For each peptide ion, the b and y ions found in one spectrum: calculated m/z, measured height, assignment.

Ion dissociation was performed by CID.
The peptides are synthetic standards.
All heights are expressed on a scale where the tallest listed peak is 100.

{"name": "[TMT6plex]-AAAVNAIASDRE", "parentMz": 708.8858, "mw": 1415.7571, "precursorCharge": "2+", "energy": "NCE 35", "mz": [301.2073, 304.1616, 372.2444, 419.1885, 443.2816, 506.2205, 542.3500, 558.7858, 577.2576, 635.3593, 656.3929, 690.3417, 727.4300, 761.3788, 840.5141, 875.4218, 911.5512, 974.4902, 998.5832, 1045.5272, 1113.6101, 1116.5643], "abundance": [47, 79, 56, 3, 91, 12, 68, 9, 32, 56, 82, 44, 91, 56, 79, 65, 50, 44, 12, 44, 100, 62], "ann": ["b(1)", "y(2)", "b(2)", "y(3)", "b(3)", "y(4)", "b(4)", "y(11)^2+", "y(5)", "b(11)^2+", "b(5)", "y(6)", "b(6)", "y(7)", "b(7)", "y(8)", "b(8)", "y(9)", "b(9)", "y(10)", "b(10)", "y(11)"]}

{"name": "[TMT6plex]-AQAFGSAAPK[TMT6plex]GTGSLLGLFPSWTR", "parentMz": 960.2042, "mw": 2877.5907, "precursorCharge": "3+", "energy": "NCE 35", "mz": [301.2073, 429.2659, 462.2459, 500.3030, 549.2780, 595.3400, 646.3307, 647.3714, 667.3668, 694.4086, 704.3929, 717.8906, 722.9193, 773.4431, 791.4249, 793.3992, 801.9539, 845.4698, 862.4620, 902.0119, 906.4832, 925.0303, 933.4991, 963.5047, 973.5567, 987.0646, 1009.0753, 1030.5519, 1043.6067, 1044.5938, 1076.5887, 1088.1099, 1116.6206, 1189.6729, 1209.1833, 1225.6733, 1276.7048, 1289.7026, 1302.2229, 1333.7263, 1352.7468, 1387.8098, 1434.7739, 1491.7954, 1545.8789, 1849.0533, 1946.1061], "abundance": [7, 19, 1, 19, 2, 1, 37, 26, 1, 17, 9, 1, 8, 20, 13, 26, 11, 26, 27, 39, 14, 11, 65, 12, 100, 24, 26, 6, 57, 16, 22, 10, 82, 33, 6, 34, 8, 33, 6, 13, 26, 1, 7, 20, 1, 2, 9], "ann": ["b(1)", "b(2)", "y(3)", "b(3)", "y(4)", "y(10)^2+", "y(5)", "b(4)", "y(12)^2+", "b(10)^2+", "b(5)", "y(13)^2+", "b(11)^2+", "b(12)^2+", "b(6)", "y(6)", "b(13)^2+", "b(14)^2+", "b(7)", "b(15)^2+", "y(7)", "y(15)^2+", "b(8)", "y(8)", "y(16)^2+", "b(17)^2+", "y(17)^2+", "b(9)", "b(18)^2+", "y(18)^2+", "y(9)", "y(19)^2+", "y(20)^2+", "y(10)", "b(21)^2+", "y(22)^2+", "y(11)", "y(23)^2+", "b(22)^2+", "y(12)", "b(23)^2+", "b(10)", "y(13)", "y(14)", "b(12)", "y(15)", "y(16)"]}

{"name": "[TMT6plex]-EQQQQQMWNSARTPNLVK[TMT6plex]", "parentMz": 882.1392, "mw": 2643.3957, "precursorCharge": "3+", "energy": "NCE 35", "mz": [359.2128, 376.2757, 400.2656, 450.7894, 475.3441, 487.2714, 528.8400, 564.3585, 588.4282, 607.8746, 615.3300, 664.8960, 702.4711, 743.3885, 757.9357, 799.5239, 823.4559, 871.4471, 887.4852, 900.5716, 923.4468, 951.5145, 971.9732, 999.5057, 1015.5438, 1028.9946, 1056.6727, 1079.5731, 1085.5367, 1127.7098, 1130.5461, 1135.0709, 1143.6024, 1214.7418, 1316.6255, 1328.7848, 1430.6685, 1514.8641, 1517.7004, 1588.7375, 1645.9045], "abundance": [27, 53, 2, 2, 22, 18, 4, 10, 14, 12, 27, 10, 10, 27, 33, 84, 35, 22, 6, 31, 18, 29, 6, 37, 29, 37, 6, 22, 45, 10, 39, 100, 63, 10, 12, 6, 8, 6, 4, 4, 2], "ann": ["b(1)", "y(1)", "y(5)^2+", "y(6)^2+", "y(2)", "b(2)", "y(7)^2+", "y(8)^2+", "y(3)", "y(9)^2+", "b(3)", "y(10)^2+", "y(4)", "b(4)", "y(11)^2+", "y(5)", "y(12)^2+", "b(5)", "y(13)^2+", "y(6)", "b(13)^2+", "y(14)^2+", "b(14)^2+", "b(6)", "y(15)^2+", "b(15)^2+", "y(7)", "y(16)^2+", "b(16)^2+", "y(8)", "b(7)", "b(17)^2+", "y(17)^2+", "y(9)", "b(8)", "y(10)", "b(9)", "y(11)", "b(10)", "b(11)", "y(12)"]}